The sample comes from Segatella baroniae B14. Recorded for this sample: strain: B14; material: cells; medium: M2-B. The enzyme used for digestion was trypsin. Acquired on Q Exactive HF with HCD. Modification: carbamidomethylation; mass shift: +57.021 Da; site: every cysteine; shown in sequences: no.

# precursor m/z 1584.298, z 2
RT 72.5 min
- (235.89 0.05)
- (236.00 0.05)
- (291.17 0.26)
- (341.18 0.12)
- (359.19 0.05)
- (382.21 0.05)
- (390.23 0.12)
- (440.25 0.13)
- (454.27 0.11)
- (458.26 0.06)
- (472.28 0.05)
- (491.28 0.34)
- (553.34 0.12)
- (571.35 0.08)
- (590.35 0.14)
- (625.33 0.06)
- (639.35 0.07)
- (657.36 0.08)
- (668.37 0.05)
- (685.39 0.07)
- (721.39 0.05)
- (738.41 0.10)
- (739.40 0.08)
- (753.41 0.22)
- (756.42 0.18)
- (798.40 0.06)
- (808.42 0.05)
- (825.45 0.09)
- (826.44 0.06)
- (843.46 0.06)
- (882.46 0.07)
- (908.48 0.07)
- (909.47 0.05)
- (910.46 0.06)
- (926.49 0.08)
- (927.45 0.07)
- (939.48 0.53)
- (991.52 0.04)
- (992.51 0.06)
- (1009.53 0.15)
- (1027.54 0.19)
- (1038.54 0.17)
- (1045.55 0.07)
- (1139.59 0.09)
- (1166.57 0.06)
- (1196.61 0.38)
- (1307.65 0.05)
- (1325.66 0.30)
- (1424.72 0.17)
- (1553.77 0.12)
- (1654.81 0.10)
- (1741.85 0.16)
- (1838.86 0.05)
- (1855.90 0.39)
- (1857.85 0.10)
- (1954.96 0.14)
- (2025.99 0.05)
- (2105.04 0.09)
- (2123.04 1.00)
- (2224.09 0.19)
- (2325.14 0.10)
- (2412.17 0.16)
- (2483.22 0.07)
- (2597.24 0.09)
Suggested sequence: VSGLTINASTTPAVNSTEVEGTVGEYVTVSGK (99%)
PTMs: none | Calculated monoisotopic mass: 3166.5881 Da | Bond coverage: 25 of 31 | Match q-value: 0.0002 | Order not shown by the fragments: V1-T5, S30-K32
Assigned peaks: y3 (291.17) | int SGLT (359.19) | int PAVN (382.21) | y4 (390.23) | b5-H2O (440.25) | b5 (458.26) | y5 (491.28) | b6-H2O (553.34) | b6 (571.35) | y6 (590.35) | b7-NH3 (668.37) | b7 (685.39) | b8-H2O (738.41) | b8-NH3 (739.40) | y7 (753.41) | b8 (756.42) | b9-H2O (825.45) | b9-NH3 (826.44) | b9 (843.46) | y8 (882.46) | b10-H2O (926.49) | y9 (939.48) | b11-H2O (1027.54) | y10 (1038.54) | b11 (1045.55) | y11 (1139.59) | y12 (1196.61) | y13-H2O (1307.65) | y13 (1325.66) | y14 (1424.72) | y15 (1553.77) | y16 (1654.81) | y17 (1741.85) | y18-NH3 (1838.86) | y18 (1855.90) | y19 (1954.96) | y20 (2025.99) | y21-H2O (2105.04) | y21 (2123.04) | y22 (2224.09) | y23 (2325.14) | y24 (2412.17) | y25 (2483.22) | y26 (2597.24)